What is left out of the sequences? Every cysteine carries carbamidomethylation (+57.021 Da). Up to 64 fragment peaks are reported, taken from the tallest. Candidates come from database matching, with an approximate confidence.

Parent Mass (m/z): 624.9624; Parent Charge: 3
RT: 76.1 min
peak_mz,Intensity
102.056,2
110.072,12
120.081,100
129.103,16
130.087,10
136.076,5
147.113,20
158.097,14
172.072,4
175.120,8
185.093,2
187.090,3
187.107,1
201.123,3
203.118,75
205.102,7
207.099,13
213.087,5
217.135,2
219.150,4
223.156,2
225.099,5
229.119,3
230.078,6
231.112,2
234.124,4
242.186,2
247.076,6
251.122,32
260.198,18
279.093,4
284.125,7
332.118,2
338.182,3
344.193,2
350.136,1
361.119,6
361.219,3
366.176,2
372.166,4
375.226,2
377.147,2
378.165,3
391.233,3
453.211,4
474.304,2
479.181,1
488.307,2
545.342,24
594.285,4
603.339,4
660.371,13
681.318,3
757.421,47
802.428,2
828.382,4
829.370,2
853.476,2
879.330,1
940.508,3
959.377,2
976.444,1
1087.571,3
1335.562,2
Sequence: FMMDNFFSHIDIDLK, high, 99%
Modifications: none
Chemical formula: C86H125N19O24S2
Mass error: +3.6 ppm
Matched intensity: 44%
Cleavages seen: 8 of 14
Source protein: Glucosamine-6-phosphate deaminase (nagB, A0A0B7GPS1)
Residues: 88-102
Neutral mass: 1871.865 Da
Residues the ladder does not order: F1-F6, H9-I10
Annotation:
imm(F)	120.081
a2	251.122
y1	147.113
y2	260.198
y1-H2O	129.103
imm(H)	110.072
y1-NH3	130.087
int. MDN	361.119
y5	603.339
int. SHID	453.211
int. FSH	372.166
y8	940.508
y9	1087.571
int. SHI	338.182
y4	488.307
int. HID	366.176
y7	853.476
y3	375.226
y2-H2O	242.186
int. DNF	377.147

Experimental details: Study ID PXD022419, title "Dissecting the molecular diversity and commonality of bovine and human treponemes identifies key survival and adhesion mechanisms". Sample conditions: material: cell pellet. Protein cleavage by trypsin. Acquired on Q Exactive.